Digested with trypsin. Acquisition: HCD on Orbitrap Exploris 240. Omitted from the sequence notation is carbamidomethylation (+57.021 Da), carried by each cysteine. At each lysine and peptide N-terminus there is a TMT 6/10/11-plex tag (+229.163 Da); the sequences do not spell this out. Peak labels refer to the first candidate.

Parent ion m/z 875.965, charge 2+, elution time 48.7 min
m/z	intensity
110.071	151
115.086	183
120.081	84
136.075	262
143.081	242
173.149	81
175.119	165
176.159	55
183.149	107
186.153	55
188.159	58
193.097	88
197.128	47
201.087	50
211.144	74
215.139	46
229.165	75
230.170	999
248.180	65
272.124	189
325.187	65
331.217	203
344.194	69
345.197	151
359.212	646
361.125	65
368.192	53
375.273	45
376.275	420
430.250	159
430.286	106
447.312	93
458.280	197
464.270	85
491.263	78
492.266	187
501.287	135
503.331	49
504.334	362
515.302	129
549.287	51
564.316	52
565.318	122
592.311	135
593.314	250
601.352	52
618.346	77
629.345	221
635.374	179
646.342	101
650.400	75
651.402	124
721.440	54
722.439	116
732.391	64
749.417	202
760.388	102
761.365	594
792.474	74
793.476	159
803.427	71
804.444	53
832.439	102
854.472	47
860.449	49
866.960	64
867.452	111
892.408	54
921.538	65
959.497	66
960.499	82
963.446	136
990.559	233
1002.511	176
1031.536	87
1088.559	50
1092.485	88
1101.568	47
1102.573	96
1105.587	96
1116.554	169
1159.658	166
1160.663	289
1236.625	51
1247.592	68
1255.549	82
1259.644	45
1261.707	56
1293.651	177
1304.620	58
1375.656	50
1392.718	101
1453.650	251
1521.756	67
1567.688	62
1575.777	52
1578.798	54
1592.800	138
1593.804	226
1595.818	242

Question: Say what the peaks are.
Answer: 376.275 [y1] | 447.312 [y2] | 504.334 [y3] | 635.374 [y4] | 749.417 [y5] | 990.559 [y7] | 1105.587 [y8] | 1236.625 [y9] | 1293.651 [y10] | 1392.718 [y11] | 359.212 [b1] | 458.280 [b2] | 515.302 [b3] | 646.342 [b4] | 761.365 [b5] | 1002.511 [b7] | 1116.554 [b8] | 1247.592 [b9] | 1304.620 [b10] | 1375.656 [b11] | 618.346 [y4-NH3] | 732.391 [y5-NH3] | 860.449 [y6-NH3] | 1088.559 [y8-NH3] | 331.217 [a1] | 430.286 [a2] | 866.960 [prec-H2O++] | 867.452 [prec-NH3++] | 230.170 [tag ion]

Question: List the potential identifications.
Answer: EVGMDLQNMGAK - high

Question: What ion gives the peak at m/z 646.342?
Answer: The ion b4 gives the peak at m/z 646.342; it corresponds to the first 4 residues (EVGM), charge 1+.